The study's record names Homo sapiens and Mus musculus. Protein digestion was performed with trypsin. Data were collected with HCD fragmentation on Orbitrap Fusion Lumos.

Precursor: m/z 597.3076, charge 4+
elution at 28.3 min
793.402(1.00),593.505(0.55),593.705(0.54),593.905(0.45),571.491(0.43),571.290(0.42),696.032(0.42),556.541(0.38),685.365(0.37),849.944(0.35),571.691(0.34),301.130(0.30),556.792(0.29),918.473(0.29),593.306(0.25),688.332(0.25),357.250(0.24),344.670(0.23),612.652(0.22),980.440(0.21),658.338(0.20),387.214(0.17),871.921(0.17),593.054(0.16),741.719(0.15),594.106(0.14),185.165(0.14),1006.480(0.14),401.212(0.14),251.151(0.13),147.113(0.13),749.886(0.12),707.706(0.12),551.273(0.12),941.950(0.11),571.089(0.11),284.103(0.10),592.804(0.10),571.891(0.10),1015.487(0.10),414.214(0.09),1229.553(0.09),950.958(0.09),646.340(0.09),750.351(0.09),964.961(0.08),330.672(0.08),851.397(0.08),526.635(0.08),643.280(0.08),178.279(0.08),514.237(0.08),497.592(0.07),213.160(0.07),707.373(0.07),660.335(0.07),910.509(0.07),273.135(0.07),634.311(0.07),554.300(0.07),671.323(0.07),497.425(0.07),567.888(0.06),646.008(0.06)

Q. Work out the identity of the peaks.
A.
ion	m/z
y1 +K	147.113
y3 +PL	357.250
y11^2	685.365
y12^2 +E	749.886
y13^2 +S	793.402
y14^2 +I	849.944
y15^2 +H	918.473
y15^3	612.652
y16^3 +H	658.338
y17^3 +I	696.032
y18^3 +H	741.719
y18^4	556.541
b2 +YH	301.130
b3 +I	414.214
b4 +H	551.273
b5 +H	688.332
b5^2	344.670
b6^2 +I	401.212
b14^2	871.921
b15^2 +W	964.961
b16^2 +T	1015.487
b16-18^2	1006.480
a2	273.135
a5	660.335
precursor-18^4	592.804
precursor-17^4	593.054
internal HI	251.151
y18^4 iso1	556.792
precursor-17^4 iso1	593.306

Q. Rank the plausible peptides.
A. YHIHHISEPTRQENWTPLK - secure